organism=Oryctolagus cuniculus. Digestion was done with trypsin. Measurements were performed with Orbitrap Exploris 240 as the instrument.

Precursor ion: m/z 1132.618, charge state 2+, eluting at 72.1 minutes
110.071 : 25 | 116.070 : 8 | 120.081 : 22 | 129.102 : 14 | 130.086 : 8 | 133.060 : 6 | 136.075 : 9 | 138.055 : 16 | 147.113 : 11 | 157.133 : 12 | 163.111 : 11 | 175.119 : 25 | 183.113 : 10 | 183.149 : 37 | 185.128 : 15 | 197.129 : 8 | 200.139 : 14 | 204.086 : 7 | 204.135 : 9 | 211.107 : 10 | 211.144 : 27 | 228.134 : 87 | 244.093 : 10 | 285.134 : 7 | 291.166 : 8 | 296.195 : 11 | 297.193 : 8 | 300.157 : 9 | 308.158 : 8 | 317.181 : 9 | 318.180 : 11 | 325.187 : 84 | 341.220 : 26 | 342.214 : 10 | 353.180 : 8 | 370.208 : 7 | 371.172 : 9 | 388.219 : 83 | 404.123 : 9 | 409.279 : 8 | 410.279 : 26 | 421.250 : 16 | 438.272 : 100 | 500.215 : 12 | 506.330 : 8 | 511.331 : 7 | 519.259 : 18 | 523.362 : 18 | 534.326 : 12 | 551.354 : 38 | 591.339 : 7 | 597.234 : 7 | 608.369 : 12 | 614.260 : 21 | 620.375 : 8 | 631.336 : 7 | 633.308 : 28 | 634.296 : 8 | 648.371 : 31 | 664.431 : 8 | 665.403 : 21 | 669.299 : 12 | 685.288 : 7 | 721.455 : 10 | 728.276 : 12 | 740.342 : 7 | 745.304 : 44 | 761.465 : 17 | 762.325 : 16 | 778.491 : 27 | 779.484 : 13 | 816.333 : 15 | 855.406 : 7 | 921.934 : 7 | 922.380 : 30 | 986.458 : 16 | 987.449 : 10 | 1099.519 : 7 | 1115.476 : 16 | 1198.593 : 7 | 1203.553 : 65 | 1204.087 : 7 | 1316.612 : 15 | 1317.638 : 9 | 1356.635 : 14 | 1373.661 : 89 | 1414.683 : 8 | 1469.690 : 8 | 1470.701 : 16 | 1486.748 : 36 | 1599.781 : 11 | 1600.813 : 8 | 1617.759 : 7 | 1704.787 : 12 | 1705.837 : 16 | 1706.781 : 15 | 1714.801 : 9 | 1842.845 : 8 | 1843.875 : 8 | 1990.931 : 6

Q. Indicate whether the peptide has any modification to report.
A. Yes, it is modified: carbamidomethylation on C14.

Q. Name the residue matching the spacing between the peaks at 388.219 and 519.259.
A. Peak-to-peak difference 131.040; matches methionine (M), residue mass 131.040.

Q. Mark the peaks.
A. y1-18 (129.102) | y1-17 (130.086) | y1 (147.113) | int LA-28 (157.133) | int LP-28 (183.149) | int LA (185.128) | a2 (200.139) | y2 (204.135) | b2-17 (211.107) | int LP (211.144) | b2 (228.134) | int EN (244.093) | y3 (291.166) | int NLP (325.187) | b3 (341.220) | y4-18 (370.208) | int PLC(+57.02) (371.172) | y4 (388.219) | int C(+57.02)EN (404.123) | a4 (410.279) | b4-17 (421.250) | b4 (438.272) | int PLC(+57.02)E (500.215) | y5 (519.259) | a5 (523.362) | b5-17 (534.326) | b5 (551.354) | int PLC(+57.02)EN (614.260) | y6 (633.308) | b6-17 (648.371) | b6 (665.403) | int PLC(+57.02)ENM (745.304) | b7-17 (761.465) | b7 (778.491) | y8 (922.380) | y10-17 (1115.476) | y11 (1203.553) | y12 (1316.612) | y13-17 (1356.635) | y13 (1373.661) | y14-17 (1469.690) | y14 (1486.748)

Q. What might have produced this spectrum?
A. LNLPINLIGLAPLC(+57.02)ENMPSGK
Reliability: fairly confident, 90%

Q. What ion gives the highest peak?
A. The ion at m/z 438.272 is b4, corresponding to the first 4 residues (LNLP), charge 1+.